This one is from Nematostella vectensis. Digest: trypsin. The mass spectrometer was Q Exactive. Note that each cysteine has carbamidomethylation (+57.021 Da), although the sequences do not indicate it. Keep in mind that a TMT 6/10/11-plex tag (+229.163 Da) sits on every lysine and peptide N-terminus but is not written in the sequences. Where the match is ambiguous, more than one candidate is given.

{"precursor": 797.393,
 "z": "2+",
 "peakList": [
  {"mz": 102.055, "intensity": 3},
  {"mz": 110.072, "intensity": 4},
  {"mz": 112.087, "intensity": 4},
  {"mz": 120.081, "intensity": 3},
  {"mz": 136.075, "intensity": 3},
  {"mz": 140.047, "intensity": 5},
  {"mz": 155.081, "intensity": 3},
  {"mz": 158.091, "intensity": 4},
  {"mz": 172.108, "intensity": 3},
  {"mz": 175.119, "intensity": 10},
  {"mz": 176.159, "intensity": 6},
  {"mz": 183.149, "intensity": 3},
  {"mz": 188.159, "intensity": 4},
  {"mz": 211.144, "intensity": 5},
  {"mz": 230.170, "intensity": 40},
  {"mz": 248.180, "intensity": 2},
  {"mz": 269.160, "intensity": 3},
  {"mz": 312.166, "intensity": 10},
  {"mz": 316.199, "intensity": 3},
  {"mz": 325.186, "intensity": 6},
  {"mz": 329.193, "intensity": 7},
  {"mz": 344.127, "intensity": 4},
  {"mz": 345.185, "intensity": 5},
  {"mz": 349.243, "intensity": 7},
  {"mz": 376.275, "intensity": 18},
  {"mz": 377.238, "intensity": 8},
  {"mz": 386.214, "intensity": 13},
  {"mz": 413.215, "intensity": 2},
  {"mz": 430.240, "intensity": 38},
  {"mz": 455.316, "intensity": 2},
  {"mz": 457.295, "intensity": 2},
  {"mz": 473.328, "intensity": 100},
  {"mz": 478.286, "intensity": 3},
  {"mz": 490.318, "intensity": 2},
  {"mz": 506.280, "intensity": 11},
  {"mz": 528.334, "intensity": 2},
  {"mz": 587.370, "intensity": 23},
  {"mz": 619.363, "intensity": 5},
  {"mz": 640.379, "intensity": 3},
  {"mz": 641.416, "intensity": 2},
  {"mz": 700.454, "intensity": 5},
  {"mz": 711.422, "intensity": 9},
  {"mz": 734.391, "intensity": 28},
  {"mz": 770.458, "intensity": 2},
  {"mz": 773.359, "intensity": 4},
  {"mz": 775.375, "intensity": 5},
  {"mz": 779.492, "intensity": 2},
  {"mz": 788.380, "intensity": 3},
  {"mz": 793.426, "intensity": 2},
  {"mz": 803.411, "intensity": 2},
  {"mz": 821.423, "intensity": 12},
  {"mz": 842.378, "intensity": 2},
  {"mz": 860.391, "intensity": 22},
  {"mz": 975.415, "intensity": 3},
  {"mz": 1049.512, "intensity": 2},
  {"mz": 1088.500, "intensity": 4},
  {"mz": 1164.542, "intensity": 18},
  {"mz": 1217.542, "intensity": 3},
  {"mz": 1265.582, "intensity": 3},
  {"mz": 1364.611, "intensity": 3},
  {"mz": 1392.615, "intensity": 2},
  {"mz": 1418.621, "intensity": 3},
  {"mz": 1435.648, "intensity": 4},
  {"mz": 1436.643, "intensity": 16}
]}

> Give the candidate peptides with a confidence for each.
FELDSPMDTPGR
Confidence: near certain, 99%

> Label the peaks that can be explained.
102.055 [Imm-E], 112.087 [Imm-R-NH3], 120.081 [Imm-F], 158.091 [y1-NH3+], 175.119 [y1+], 230.170 [tag ion], 312.166 [y3-NH3+], 329.193 [y3+], 344.127 [internal PMD], 349.243 [a1+], 377.238 [b1+], 413.215 [y4-NH3+], 430.240 [y4+], 478.286 [a2+], 506.280 [b2+], 619.363 [b3+], 734.391 [b4+], 773.359 [y7+], 788.380 [prec-H2O++], 793.426 [a5+], 803.411 [b5-H2O+], 821.423 [b5+], 842.378 [y8-H2O+], 860.391 [y8+], 975.415 [y9+], 1049.512 [b7+], 1088.500 [y10+], 1164.542 [b8+], 1217.542 [y11+], 1265.582 [b9+]